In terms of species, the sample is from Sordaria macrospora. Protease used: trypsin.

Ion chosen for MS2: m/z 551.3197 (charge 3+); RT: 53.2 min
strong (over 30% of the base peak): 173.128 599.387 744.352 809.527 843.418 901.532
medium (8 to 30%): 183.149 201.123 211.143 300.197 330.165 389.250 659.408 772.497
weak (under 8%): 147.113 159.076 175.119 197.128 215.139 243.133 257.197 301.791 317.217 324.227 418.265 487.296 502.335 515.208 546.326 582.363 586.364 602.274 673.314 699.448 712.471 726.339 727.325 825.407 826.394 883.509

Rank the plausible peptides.
TKENEAAVPIPLITR, near certain

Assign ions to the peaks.
y1 = 175.12; y3 = 389.25; y4 = 502.34; y5 = 599.39; y5++ = 300.20; y6 = 712.47; y7 = 809.53; b5 = 602.27; b6 = 673.31; b7 = 744.35; b8 = 843.42; y5-NH3 = 582.36; b7-H2O = 726.34; b7-NH3 = 727.33; b8-H2O = 825.41; b8-NH3 = 826.39; internal PI-CO = 183.15; internal VP = 197.13; internal PI = 211.14; internal IT = 215.14; internal IPL = 324.23
Likely also present: SLEILQTAVK (2+, m/z 551.33): y1 = 147.11; b2 = 201.12; y3 = 317.22; b3 = 330.17; y4 = 418.27; y5 = 546.33; y6 = 659.41; y7 = 772.50; y8 = 901.53